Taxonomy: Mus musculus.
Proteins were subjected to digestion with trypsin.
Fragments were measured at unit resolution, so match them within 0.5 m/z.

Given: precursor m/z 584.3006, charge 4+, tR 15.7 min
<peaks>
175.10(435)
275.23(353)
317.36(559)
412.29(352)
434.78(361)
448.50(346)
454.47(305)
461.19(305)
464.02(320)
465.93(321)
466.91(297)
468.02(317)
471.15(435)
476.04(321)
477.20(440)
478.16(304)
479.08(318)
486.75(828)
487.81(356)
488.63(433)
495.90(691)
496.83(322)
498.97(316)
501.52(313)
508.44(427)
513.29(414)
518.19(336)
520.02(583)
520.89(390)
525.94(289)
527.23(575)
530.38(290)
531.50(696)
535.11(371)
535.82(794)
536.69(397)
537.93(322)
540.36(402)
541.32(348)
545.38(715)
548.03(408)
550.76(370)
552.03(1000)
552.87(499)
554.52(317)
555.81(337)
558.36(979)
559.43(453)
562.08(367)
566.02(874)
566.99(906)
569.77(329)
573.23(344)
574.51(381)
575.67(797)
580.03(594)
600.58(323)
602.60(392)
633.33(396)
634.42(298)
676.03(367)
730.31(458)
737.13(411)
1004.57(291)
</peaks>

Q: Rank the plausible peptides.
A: HTQEHVNEKNIGSSSKPGEKK
Assignment confidence: 0.99

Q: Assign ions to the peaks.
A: [(275.23, "y2"), (317.36, "b5++"), (461.19, "y4"), (558.36, "y5"), (580.03, "precursor-H2O++++"), (633.33, "b5"), (1004.57, "y10")]

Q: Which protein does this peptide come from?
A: Calpastatin (Cast, P51125), residues 22 to 42.